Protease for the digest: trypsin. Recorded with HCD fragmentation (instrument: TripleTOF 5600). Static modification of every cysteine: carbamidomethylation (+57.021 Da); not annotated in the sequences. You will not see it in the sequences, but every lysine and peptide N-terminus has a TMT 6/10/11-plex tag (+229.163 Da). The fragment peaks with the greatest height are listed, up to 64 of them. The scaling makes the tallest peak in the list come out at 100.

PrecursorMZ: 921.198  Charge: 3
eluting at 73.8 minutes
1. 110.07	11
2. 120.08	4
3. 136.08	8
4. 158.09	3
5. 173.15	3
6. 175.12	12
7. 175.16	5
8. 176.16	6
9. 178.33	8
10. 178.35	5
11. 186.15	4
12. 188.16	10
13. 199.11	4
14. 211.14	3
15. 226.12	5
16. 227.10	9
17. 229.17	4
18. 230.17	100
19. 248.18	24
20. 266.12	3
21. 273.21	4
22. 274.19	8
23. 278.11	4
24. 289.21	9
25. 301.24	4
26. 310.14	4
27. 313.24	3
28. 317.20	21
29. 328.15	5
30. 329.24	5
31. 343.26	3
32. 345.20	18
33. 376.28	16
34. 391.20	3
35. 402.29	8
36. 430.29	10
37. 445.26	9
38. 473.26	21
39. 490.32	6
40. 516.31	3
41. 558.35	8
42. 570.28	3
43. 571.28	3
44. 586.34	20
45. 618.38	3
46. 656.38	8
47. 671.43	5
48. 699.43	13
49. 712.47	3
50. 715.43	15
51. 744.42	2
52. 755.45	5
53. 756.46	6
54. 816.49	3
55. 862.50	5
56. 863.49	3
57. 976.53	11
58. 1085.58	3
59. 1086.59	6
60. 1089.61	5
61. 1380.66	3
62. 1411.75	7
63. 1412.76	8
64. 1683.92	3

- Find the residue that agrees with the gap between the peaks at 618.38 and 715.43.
  Delta = 97.05; match: proline (P) (residue mass 97.05).

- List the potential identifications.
  DQLIYNLLKEEQTPQNK (99%)

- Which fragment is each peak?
  136.08 = imm Y, 230.17 = cleaved tag, 317.20 = a1, 345.20 = b1, 376.28 = y1, 391.20 = int. IYN, 445.26 = a2, 473.26 = b2, 490.32 = y2, 558.35 = a3, 586.34 = b3, 618.38 = y3, 671.43 = a4, 699.43 = b4, 715.43 = y4, 816.49 = y5, 862.50 = b5, 976.53 = b6, 1089.61 = b7

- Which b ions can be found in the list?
  b1, b2, b3, b4, b5, b6 and b7.

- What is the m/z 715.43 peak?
  At m/z 715.43: y4, corresponding to the last 4 residues (PQNK), charge 1+.